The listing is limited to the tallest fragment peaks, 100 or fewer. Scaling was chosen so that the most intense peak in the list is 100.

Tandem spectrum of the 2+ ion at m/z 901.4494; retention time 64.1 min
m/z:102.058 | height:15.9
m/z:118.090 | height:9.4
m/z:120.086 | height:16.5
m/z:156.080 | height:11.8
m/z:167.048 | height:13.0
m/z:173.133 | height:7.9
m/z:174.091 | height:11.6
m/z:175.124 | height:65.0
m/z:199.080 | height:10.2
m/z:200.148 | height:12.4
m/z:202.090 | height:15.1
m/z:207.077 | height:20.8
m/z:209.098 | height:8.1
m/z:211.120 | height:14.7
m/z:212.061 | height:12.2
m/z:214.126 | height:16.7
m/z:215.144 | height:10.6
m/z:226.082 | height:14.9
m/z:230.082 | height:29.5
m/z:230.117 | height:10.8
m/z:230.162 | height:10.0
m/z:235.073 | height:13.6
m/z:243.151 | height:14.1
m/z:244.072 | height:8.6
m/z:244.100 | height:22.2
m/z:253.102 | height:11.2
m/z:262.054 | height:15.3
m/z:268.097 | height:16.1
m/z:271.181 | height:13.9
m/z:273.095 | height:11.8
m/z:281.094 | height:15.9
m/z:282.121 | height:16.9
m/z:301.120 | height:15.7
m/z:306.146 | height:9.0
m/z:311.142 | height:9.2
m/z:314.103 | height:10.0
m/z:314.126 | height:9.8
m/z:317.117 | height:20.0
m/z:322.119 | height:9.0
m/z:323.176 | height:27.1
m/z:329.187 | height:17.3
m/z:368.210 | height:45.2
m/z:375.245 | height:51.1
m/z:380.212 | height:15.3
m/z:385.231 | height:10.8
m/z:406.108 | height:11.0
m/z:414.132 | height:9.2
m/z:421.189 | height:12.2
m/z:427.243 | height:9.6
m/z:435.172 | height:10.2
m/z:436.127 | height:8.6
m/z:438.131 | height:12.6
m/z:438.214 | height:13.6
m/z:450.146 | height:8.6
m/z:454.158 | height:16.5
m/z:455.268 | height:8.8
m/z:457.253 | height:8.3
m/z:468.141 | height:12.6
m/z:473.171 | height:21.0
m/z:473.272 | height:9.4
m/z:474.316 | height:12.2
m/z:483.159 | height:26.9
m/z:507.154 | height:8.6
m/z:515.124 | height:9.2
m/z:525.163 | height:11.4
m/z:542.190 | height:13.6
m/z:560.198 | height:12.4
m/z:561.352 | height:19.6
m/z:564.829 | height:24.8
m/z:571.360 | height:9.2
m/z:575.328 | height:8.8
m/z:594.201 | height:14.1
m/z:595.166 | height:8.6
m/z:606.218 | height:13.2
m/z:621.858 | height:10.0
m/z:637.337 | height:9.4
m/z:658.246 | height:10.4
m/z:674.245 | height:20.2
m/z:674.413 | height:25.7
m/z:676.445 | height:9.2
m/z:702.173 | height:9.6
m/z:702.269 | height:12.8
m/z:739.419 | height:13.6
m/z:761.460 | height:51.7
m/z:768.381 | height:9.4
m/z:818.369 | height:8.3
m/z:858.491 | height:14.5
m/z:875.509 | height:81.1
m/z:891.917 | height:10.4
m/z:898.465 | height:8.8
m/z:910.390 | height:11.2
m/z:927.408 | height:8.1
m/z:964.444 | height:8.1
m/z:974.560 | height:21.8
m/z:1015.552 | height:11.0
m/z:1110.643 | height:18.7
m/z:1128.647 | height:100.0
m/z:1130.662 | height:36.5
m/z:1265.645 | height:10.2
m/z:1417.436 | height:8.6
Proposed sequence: GGENDSNPGVNSISVSLR, near certain
Calculated monoisotopic mass: 1800.8602 Da
Explained intensity: 42%
Bond coverage: 12 of 17
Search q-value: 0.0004
Precursor neutral mass: 1800.884 Da
Stretches of unproven order: G1-E3, N4-D5, P8-G9, S16-L17
Fragment ions: 102.058 [Imm-E] | 175.124 [y1] | 226.082 [b3-H2O] | 244.100 [b3] | 271.181 [y2-NH3] | 301.120 [int(GEN)] | 317.117 [int(NDS)] | 375.245 [y3] | 473.171 [b5] | 474.316 [y4] | 542.190 [b6-H2O] | 560.198 [b6] | 561.352 [y5] | 564.829 [y11++] | 621.858 [y12++] | 674.245 [b7] | 674.413 [y6] | 761.460 [y7] | 858.491 [y8-NH3] | 875.509 [y8] | 910.390 [b10-NH3] | 927.408 [b10] | 974.560 [y9] | 1110.643 [y11-H2O] | 1128.647 [y11]

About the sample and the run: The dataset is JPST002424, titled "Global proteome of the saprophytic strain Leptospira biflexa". Experimental condition: organism: Leptospira biflexa; strain: serovar Patoc strain Patoc 1 (Paris); fraction: gel section 9. Cleaved with trypsin. The data come from Q Exactive.